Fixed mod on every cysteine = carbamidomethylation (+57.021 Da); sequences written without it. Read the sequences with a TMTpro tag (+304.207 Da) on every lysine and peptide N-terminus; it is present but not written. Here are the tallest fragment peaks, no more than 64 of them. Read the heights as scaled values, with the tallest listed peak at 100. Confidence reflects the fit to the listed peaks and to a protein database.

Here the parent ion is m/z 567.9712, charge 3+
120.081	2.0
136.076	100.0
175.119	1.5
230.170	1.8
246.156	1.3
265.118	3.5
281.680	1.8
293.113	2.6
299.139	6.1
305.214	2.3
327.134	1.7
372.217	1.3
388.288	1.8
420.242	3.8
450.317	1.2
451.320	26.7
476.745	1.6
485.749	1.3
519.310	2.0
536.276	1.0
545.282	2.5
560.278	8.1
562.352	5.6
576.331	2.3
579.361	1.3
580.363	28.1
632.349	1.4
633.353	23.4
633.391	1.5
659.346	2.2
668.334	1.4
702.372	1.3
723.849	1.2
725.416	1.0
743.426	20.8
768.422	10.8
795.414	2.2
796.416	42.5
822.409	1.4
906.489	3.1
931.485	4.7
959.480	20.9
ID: DVGGYYYEK, confident
Mods: only the fixed ones
Source protein: Microtubule-associated protein 1B (Map1b, P14873)
Position in protein: 1896-1904
Organism: Mus musculus
Measured neutral mass: 1700.892 Da
Peak assignments: imm(Y) (136.076), internal YE-CO (265.118), y2-H2O 2+ (281.680), internal YE (293.113), internal YY-CO (299.139), whole tag (305.214), internal YY (327.134), y3 2+ (372.217), b1 (420.242), y1 (451.320), b2 (519.310), y2-H2O (562.352), b3 (576.331), y2 (580.363), b4 (633.353), y3-H2O (725.416), y3 (743.426), a5 (768.422), b5 (796.416), y4 (906.489), a6 (931.485), b6 (959.480)

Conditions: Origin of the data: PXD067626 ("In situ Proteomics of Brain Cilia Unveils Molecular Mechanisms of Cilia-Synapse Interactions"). The sample was taken from Mus musculus. Recorded for this sample: extract: streptavidin-enriched biotinylated proteins; fraction: fraction 4. Digestion was done with trypsin. The fragments were produced by HCD.